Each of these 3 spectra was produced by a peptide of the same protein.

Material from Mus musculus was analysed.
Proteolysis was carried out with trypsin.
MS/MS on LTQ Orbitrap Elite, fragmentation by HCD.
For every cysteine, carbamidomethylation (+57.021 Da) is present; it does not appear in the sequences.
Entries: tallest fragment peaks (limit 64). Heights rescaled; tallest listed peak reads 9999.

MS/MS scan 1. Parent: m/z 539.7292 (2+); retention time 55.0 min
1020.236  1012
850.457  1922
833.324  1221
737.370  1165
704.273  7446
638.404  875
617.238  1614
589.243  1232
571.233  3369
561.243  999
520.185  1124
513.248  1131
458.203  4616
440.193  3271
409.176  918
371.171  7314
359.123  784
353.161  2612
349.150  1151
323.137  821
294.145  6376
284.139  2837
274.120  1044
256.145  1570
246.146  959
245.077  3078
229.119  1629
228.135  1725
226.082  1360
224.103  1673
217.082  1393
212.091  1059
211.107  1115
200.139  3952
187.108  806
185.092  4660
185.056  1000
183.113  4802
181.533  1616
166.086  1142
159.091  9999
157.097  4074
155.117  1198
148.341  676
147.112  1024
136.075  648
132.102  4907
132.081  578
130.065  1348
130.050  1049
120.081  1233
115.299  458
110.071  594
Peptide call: SPWSMDENL, probability 0.99
Fragment assignments:
132.102 y_1
157.097 a_2
159.091 imm. W
185.092 b_2
217.082 int DE-CO
228.135 y_2-H2O
229.119 y_2-NH3
245.077 int DE
246.146 y_2
256.145 int PW-CO
274.120 int WS
284.139 int PW
353.161 b_3-H2O
371.171 b_3
440.193 b_4-H2O
458.203 b_4
520.185 int WSMD
571.233 b_5-H2O
589.243 b_5
617.238 int PWSMD
704.273 b_6
833.324 b_7

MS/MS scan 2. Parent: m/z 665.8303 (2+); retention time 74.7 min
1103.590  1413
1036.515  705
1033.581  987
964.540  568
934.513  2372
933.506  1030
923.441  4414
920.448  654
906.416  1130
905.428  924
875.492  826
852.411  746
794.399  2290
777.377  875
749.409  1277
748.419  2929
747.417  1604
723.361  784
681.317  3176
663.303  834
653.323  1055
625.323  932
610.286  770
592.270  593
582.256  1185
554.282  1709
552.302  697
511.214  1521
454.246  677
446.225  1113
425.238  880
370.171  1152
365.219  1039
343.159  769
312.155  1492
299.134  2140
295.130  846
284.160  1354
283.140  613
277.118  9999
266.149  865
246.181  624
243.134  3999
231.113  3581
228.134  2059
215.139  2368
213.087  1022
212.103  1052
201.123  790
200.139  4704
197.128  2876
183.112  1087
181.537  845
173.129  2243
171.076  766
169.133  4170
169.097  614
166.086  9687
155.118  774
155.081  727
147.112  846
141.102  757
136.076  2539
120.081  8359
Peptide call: APNSPDVLEIEF, probability 0.99
Fragment assignments:
120.081 imm. F
141.102 a_2
166.086 y_1
169.097 b_2
212.103 int PN
213.087 int PD
215.139 int LE-CO
243.134 int LE
277.118 y_2-H2O
283.140 b_3
295.130 y_2
299.134 int PNS
312.155 int PDV
370.171 b_4
425.238 int PDVL
511.214 int PNSPD
554.282 int PDVLE
582.256 b_6
610.286 int PNSPDV
653.323 a_7
663.303 b_7-H2O
681.317 b_7
749.409 y_6
777.377 b_8-NH3
794.399 b_8
905.428 b_9-H2O
906.416 b_9-NH3
923.441 b_9
1036.515 b_10

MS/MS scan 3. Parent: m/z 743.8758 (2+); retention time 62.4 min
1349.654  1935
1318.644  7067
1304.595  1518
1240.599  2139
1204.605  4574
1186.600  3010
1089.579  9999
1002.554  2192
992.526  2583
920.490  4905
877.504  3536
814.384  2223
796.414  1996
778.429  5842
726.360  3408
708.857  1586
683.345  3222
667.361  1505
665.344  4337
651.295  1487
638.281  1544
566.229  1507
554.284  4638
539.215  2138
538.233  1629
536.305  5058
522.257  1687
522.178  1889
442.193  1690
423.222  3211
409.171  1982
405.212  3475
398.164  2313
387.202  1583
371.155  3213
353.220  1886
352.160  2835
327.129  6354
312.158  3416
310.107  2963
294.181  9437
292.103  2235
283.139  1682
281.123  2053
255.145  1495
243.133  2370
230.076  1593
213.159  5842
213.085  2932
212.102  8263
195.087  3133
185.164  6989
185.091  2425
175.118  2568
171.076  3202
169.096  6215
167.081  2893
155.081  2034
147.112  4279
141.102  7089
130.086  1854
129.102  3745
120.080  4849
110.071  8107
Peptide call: APNS[Formyl]PDVLEIEFK, probability 0.90
Fragment assignments:
120.080 imm. F
129.102 y_1-H2O
130.086 y_1-NH3
141.102 a_2
147.112 y_1
169.096 b_2
185.091 int S[Formyl]P-CO
185.164 int VL-CO
212.102 int PN
213.085 int S[Formyl]P
213.159 int VL
230.076 int NS[Formyl]
243.133 int LE
255.145 a_3
283.139 b_3
294.181 y_2
327.129 int PNS[Formyl]
398.164 b_4
405.212 y_3-H2O
423.222 y_3
536.305 y_4
665.344 y_5
667.361 int PDVLEI
778.429 y_6
877.504 y_7
992.526 y_8
1089.579 y_9
1186.600 y_10-H2O
1204.605 y_10
1318.644 y_11

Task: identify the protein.
Argininosuccinate synthase (Ass1, P16460).

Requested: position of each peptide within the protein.
SPWSMDENL (177-185), APNSPDVLEIEF (216-227), APNSPDVLEIEFK (216-228).

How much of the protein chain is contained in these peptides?
22/412 residues (5%).